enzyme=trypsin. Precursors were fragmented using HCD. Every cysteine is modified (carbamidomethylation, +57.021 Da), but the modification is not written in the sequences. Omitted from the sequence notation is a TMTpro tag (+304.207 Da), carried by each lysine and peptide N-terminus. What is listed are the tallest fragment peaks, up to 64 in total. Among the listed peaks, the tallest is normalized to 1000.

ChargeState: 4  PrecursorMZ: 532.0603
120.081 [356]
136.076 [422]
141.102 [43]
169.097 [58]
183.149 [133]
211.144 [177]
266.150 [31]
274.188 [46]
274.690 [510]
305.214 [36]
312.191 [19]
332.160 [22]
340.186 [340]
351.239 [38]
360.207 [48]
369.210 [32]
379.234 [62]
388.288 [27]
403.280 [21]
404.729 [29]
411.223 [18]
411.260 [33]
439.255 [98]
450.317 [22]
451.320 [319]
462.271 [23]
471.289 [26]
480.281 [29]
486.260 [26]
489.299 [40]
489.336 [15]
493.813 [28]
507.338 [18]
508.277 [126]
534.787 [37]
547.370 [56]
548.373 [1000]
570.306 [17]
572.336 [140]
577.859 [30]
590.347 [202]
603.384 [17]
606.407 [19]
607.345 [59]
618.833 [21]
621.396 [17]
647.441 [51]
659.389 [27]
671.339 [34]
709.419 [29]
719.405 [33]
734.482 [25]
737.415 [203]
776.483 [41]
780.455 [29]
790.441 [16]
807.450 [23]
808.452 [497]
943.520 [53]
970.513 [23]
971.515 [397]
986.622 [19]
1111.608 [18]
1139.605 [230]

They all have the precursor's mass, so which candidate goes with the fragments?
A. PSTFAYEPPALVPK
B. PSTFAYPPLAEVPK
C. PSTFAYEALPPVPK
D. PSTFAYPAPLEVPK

D

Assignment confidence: 99%
Assignments: F immonium = 120.081; Y immonium = 136.076; int(PA-28) = 141.102; int(PA) = 169.097; int(PL-28) = 183.149; int(PL) = 211.144; int(PAP) = 266.150; y2(2+) = 274.690; tag ion = 305.214; int(AYP) = 332.160; int(PLE) = 340.186; int(PAPL) = 379.234; int(APLE) = 411.223; int(PLEV) = 439.255; y1 = 451.320; b2-18 = 471.289; b2 = 489.299; y6(2+) = 493.813; int(PAPLE) = 508.277; y2 = 548.373; b3-18 = 572.336; y8(2+) = 577.859; b3 = 590.347; int(PAPLEV) = 607.345; y3 = 647.441; y9(2+) = 659.389; a4 = 709.419; b4-18 = 719.405; b4 = 737.415; y4 = 776.483; a5 = 780.455; b5-18 = 790.441; b5 = 808.452; a6 = 943.520; b6 = 971.515; y6 = 986.622; a8 = 1111.608; b8 = 1139.605